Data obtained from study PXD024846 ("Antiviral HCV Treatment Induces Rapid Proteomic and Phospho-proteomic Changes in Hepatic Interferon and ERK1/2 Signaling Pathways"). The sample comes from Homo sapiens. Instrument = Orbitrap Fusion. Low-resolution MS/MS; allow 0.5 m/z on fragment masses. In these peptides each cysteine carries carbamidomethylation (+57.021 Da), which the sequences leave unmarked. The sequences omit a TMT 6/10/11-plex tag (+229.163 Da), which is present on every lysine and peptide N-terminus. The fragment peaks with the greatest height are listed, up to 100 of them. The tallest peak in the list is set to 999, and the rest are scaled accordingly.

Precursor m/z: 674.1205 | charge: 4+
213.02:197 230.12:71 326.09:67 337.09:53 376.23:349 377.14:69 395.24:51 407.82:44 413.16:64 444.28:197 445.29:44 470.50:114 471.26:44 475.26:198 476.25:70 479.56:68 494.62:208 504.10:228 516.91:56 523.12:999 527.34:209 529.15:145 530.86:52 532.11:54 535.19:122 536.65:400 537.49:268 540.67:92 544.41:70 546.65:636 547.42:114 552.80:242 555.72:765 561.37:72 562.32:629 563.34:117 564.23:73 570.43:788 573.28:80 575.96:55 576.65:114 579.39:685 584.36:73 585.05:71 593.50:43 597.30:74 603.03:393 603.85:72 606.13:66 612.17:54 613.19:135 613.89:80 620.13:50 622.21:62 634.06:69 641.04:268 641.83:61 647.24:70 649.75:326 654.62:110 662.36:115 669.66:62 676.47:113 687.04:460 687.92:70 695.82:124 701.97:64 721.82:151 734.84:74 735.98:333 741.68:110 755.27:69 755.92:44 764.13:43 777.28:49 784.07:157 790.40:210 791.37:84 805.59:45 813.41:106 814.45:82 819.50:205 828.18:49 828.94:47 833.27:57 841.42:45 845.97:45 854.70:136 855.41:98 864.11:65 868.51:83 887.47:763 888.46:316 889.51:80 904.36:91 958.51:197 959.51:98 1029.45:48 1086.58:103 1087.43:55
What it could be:
1. GGLKGS(ph)EVGFHGAAPDISVK [very strong, 99%]
Theoretical neutral mass: 2692.4558 Da
Bond coverage: 11 of 19
Source protein: Neuroblast differentiation-associated protein AHNAK (AHNAK, Q09666)
Protein positions: 5525-5544
Organism: Homo sapiens
Neutral mass: 2692.453 Da
Labelled peaks: y1 376.23, y2 475.26, y3 562.32, y5 790.40, y6 887.47, y6^2 444.28, y7 958.51, y9 1086.58, y14^3 552.80, b9^2 662.36, b10^2 735.98, b11^3 536.65, b12^3 555.72, b13^2 868.51, b13^3 579.39, b14^2 904.36, b8-H3PO4^2 585.05, b10-H3PO4^2 687.04, b12-H3PO4^3 523.12, b14-H3PO4^2 855.41, b14-H3PO4^3 570.43, b12-H3PO4^2 or y18^3 784.07, b13-H3PO4^2 or y14-H2O^2 819.50, precursor-H3PO4^4 649.75, y1 13C 377.14, y2 13C 476.25, y3 13C 563.34, y5 13C 791.37, y6 13C 888.46, y7 13C 959.51, y9 13C 1087.43